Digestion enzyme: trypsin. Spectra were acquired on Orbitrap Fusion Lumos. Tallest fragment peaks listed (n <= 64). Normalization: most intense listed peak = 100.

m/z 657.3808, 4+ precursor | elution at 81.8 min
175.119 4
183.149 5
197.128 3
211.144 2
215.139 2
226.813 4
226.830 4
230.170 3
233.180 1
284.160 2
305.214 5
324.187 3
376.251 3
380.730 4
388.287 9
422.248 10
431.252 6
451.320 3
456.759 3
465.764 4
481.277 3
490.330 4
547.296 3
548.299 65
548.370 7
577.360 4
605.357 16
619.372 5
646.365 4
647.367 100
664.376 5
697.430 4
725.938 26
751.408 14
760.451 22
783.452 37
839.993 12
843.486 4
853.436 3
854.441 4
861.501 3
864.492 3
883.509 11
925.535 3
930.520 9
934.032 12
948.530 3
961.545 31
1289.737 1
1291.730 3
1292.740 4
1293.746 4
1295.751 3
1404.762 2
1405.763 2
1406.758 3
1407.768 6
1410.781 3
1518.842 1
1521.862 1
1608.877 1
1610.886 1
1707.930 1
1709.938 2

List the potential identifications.
- [+304.2071]-AGDVITSLN[+0.9840]GK[+304.2071]PISSFAALR: firm, 99%

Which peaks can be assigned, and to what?
y1 175.119
int. PI-CO 183.149
int. IT-H2O 197.128
int. PI 211.144
int. IT 215.139
cleaved tag 305.214
b1 376.251
y9^2 481.277
int. GK[+304.2071] 490.330
b3 548.299
int. N[+0.9840]GK[+304.2071] 605.357
a4 619.372
y6-H2O 646.365
b4 647.367
y6 664.376
y10^2 697.430
y11^2 725.938
y7 751.408
b5 760.451
y12^2 783.452
y13^2 839.993
b6-H2O 843.486
b6 861.501
y8 864.492
y14^2 883.509
b7-H2O 930.520
y15^2 934.032
b7 948.530
y9 961.545

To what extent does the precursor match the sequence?
The deviation from the calculated m/z of 657.3820 is -1.8 ppm.

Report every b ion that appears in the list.
b1, b3, b4, b5, b6 and b7.